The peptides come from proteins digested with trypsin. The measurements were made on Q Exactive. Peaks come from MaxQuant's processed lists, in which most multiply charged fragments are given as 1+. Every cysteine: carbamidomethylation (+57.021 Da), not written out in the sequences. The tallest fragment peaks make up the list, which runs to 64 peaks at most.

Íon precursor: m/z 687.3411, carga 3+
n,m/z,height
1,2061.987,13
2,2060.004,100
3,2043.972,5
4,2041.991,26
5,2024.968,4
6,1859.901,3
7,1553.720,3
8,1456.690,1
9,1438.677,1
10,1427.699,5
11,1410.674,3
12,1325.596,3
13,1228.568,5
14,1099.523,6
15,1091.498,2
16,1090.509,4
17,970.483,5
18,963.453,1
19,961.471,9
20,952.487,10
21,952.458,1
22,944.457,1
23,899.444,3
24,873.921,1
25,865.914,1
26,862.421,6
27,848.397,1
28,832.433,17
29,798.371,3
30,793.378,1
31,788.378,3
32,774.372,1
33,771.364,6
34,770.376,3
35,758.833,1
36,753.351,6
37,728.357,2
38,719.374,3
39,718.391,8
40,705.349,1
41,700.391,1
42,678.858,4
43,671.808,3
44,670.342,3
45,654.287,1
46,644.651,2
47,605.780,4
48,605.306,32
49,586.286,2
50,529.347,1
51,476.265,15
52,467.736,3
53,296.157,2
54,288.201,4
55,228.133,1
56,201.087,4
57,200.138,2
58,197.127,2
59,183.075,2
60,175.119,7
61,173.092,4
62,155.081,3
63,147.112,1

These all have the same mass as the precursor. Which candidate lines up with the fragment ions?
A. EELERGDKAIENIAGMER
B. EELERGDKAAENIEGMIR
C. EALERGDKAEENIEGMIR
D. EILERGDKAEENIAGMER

C: EALERGDKAEENIEGMIR. A count of matched b and y ions gives 1 for A, 11 for B, 18 for C and 2 for D.

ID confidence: 99%
Marked peaks:
2060.004: prec
605.306: y5
832.433: y7
476.265: y4
952.487: b9-H2O
961.471: y8
718.391: y6
175.119: y1
771.364: b7
1099.523: b10
753.351: b7-H2O
970.483: b9
1228.568: b11
173.092: a2
201.087: b2
288.201: y2
1090.509: y9
605.780: b11-H2O^2
899.444: b8
1859.901: y16
671.808: b12^2
1325.596: b12-NH3
200.138: int KA
728.357: b13^2
183.075: b2-H2O
296.157: b3-H2O
1438.677: b13-NH3
228.133: int NI
944.457: y8-NH3
700.391: y6-H2O
873.921: y15^2